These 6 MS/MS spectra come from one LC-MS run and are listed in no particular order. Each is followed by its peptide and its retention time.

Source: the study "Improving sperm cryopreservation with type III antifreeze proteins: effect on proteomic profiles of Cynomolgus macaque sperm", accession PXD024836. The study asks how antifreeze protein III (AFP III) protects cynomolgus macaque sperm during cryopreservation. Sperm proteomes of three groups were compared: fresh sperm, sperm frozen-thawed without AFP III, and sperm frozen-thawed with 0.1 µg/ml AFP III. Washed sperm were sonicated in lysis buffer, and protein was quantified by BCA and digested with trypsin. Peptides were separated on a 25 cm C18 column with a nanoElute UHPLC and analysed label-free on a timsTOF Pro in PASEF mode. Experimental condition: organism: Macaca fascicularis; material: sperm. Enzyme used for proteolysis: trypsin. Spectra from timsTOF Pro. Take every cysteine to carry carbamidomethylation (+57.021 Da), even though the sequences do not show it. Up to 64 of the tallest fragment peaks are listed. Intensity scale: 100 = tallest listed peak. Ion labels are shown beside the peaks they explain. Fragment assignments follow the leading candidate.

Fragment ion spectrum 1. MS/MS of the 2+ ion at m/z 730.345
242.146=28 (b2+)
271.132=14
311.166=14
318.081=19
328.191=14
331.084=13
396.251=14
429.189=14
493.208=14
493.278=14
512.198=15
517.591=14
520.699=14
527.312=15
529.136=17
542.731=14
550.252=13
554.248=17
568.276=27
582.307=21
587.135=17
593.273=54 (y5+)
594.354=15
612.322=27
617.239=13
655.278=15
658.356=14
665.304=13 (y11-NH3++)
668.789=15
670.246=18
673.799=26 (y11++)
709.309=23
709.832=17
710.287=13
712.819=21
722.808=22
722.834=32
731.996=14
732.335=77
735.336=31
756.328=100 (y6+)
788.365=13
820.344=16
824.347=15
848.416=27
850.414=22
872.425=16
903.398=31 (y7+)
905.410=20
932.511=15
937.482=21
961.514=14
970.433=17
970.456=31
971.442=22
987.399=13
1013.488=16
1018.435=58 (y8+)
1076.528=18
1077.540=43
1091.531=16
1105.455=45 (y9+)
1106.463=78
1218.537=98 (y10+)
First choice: LQLSDFYTEDTK
P(correct): 0.99
Elution time: 45.2 minutes

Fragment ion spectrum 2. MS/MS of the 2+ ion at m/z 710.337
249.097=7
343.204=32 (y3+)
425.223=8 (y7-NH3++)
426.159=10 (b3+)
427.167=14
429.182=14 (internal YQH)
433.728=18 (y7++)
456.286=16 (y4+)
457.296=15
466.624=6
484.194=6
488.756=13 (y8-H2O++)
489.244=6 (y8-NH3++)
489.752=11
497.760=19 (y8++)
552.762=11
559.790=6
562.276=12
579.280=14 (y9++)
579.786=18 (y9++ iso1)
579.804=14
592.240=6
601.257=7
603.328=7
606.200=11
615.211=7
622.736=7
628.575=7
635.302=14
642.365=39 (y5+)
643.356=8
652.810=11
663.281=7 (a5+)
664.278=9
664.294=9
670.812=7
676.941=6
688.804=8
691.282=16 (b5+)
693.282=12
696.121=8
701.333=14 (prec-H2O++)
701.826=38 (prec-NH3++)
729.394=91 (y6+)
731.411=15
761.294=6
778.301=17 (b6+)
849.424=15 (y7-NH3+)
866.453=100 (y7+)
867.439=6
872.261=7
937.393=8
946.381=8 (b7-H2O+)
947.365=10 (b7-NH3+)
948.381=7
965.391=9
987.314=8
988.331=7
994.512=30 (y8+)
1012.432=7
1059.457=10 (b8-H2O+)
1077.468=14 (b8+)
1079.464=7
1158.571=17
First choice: DFYQHSWLPAR
P(correct): 0.99
Elution time: 44.7 minutes

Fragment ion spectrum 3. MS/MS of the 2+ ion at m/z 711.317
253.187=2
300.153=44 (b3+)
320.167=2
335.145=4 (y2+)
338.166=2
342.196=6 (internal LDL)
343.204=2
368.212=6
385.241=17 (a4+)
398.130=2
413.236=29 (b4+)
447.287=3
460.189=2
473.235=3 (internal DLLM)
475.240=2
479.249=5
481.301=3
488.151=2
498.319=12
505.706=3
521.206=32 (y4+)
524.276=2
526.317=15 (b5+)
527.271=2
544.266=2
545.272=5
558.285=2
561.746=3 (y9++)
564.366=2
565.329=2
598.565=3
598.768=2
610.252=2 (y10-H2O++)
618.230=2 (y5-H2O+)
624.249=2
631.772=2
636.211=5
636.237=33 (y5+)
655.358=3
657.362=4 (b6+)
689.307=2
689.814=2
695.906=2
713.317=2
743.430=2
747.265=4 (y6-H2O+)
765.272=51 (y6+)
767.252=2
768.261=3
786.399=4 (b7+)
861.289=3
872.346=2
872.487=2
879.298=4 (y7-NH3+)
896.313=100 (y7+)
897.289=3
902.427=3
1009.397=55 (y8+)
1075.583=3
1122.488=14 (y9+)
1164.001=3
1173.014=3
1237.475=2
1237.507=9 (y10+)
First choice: ALDLLMEDGECR
P(correct): 0.99
Elution time: 42.1 minutes

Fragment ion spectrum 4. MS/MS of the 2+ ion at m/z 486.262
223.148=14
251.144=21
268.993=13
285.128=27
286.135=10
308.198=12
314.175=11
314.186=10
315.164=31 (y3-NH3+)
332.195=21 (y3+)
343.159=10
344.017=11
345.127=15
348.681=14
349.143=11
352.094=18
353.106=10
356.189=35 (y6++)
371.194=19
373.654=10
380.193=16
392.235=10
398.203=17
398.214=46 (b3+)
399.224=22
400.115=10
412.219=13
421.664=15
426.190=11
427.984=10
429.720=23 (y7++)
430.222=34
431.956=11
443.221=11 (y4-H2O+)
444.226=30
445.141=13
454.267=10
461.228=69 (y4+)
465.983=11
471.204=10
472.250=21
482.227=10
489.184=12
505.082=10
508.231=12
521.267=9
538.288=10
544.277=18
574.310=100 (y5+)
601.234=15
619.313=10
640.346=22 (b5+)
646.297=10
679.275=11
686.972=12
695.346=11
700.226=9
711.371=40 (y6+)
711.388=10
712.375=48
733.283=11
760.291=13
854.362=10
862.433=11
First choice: LFHIEQGK
P(correct): 0.99
Elution time: 30.2 minutes

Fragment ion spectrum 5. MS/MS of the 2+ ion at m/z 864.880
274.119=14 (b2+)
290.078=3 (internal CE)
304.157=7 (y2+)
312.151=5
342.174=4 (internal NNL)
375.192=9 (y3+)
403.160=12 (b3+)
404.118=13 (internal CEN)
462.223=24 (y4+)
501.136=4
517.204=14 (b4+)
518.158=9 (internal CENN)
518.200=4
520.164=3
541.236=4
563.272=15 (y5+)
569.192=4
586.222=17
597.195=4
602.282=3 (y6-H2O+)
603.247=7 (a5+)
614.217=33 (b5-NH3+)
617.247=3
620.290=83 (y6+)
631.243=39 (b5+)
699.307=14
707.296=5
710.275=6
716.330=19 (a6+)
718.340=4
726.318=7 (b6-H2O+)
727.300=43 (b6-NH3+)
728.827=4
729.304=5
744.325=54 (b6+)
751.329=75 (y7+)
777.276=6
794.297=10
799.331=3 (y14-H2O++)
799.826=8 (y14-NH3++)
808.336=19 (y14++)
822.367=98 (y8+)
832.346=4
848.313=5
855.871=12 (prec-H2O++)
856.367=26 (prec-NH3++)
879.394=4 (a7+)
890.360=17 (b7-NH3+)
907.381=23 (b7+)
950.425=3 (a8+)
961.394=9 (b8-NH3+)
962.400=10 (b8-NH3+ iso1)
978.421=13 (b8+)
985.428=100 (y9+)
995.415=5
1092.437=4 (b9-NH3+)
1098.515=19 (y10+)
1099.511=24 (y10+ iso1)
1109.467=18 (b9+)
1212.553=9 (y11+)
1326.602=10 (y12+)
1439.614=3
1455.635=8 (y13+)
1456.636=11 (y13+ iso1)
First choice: ICENNLYAMGTSAER
P(correct): 0.99
Elution time: 28.9 minutes

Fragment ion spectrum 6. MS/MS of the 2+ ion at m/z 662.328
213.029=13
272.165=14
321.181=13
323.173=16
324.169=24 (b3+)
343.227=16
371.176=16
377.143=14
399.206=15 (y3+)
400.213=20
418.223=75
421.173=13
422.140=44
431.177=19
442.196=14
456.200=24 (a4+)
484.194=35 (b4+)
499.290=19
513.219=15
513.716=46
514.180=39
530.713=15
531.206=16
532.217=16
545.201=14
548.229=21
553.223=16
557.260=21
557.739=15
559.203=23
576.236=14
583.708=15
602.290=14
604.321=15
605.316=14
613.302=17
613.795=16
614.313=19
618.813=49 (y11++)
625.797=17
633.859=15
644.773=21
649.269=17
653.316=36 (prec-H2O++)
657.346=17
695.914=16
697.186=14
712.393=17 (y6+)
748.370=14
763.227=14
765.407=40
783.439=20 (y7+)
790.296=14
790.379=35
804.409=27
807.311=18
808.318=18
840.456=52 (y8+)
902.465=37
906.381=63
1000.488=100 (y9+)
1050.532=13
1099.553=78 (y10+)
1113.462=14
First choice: SHVCGASLLSHR
P(correct): 0.99
Elution time: 29.6 minutes